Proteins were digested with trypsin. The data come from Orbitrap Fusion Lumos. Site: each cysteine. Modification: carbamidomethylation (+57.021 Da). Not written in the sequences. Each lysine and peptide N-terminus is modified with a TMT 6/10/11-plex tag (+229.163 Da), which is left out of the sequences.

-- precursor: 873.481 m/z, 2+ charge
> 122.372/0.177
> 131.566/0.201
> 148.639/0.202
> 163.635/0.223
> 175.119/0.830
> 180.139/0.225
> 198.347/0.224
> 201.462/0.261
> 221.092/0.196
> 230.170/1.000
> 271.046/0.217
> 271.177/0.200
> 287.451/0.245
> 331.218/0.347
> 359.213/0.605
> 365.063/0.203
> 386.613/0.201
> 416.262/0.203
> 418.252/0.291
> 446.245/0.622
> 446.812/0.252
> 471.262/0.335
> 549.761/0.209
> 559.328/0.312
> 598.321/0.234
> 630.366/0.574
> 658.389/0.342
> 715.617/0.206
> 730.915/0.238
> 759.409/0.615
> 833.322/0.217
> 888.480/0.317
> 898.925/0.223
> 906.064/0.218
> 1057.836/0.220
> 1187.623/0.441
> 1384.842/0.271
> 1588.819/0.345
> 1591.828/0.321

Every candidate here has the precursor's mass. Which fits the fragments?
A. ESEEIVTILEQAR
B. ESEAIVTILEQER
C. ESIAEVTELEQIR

Answer: C

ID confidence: 0.99
What each peak is:
ion	m/z
y1 +R	175.119
y3 +QI	416.262
y5 +LE	658.389
y7 +TE	888.480
y10 +AEV	1187.623
b1 +E	359.213
b2 +S	446.245
b3 +I	559.328
b4 +A	630.366
b5 +E	759.409
y2-NH3	271.177
a1	331.218
a2	418.252
intact tag	230.170